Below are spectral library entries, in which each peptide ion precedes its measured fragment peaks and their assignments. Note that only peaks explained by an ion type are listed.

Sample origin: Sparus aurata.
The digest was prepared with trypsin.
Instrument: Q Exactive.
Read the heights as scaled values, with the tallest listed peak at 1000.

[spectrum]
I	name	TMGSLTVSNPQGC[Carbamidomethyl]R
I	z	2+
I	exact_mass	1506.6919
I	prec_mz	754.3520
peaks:
mz=175.12 rel=234 ann=y1
mz=205.10 rel=429 ann=a2
mz=233.09 rel=292 ann=b2
mz=240.13 rel=100 ann=internal-GSL-H2O
mz=258.14 rel=100 ann=internal-GSL
mz=276.10 rel=72 ann=internal-MGS
mz=290.12 rel=138 ann=b3
mz=359.14 rel=116 ann=b4-H2O
mz=377.15 rel=139 ann=b4
mz=392.17 rel=96 ann=y3
mz=472.22 rel=117 ann=b5-H2O
mz=600.25 rel=90 ann=y5-NH3
mz=617.28 rel=512 ann=y5
mz=731.32 rel=369 ann=y6
mz=818.35 rel=1000 ann=y7
mz=917.42 rel=547 ann=y8
mz=1018.47 rel=832 ann=y9
mz=1131.55 rel=220 ann=y10
mz=1275.61 rel=334 ann=y12
Confidence in the match: 99%

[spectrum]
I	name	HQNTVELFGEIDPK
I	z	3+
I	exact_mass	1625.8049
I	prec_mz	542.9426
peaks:
mz=120.08 rel=1000 ann=imm(F)
mz=129.10 rel=333 ann=y1-H2O
mz=130.09 rel=94 ann=y1-NH3
mz=147.11 rel=222 ann=y1
mz=173.13 rel=48 ann=internal-TV-CO
mz=185.09 rel=43 ann=internal-DP-CO
mz=187.07 rel=61 ann=internal-GE
mz=201.12 rel=50 ann=internal-TV
mz=205.10 rel=49 ann=internal-FG
mz=213.09 rel=53 ann=internal-DP
mz=215.14 rel=126 ann=internal-EL-CO
mz=225.12 rel=28 ann=internal-EL-H2O
mz=226.15 rel=105 ann=y2-H2O
mz=229.12 rel=40 ann=internal-VE
mz=232.10 rel=44 ann=b4-H2O^2
mz=233.16 rel=146 ann=internal-LF-CO
mz=241.11 rel=58 ann=b4^2
mz=243.13 rel=99 ann=internal-EL
mz=244.16 rel=873 ann=y2
mz=249.10 rel=41 ann=b2-NH3
mz=261.16 rel=58 ann=internal-LF
mz=266.12 rel=127 ann=b2
mz=290.64 rel=32 ann=b5^2
mz=334.14 rel=77 ann=internal-FGE
mz=355.16 rel=36 ann=b6^2
mz=359.19 rel=54 ann=y3
mz=362.15 rel=38 ann=b3-H2O
mz=380.17 rel=55 ann=b3
mz=415.18 rel=34 ann=internal-GEID
mz=463.20 rel=116 ann=b4-H2O
mz=472.27 rel=54 ann=y4
mz=481.21 rel=213 ann=b4
mz=562.27 rel=31 ann=b5-H2O
mz=580.28 rel=116 ann=b5
mz=601.31 rel=39 ann=y5
mz=658.34 rel=306 ann=y6
mz=691.31 rel=38 ann=b6-H2O
mz=709.32 rel=404 ann=b6
mz=794.41 rel=28 ann=a7
mz=804.39 rel=38 ann=b7-H2O
mz=805.40 rel=169 ann=y7
mz=822.40 rel=140 ann=b7
mz=918.49 rel=44 ann=y8
mz=1047.53 rel=37 ann=y9
Confidence in the match: 99%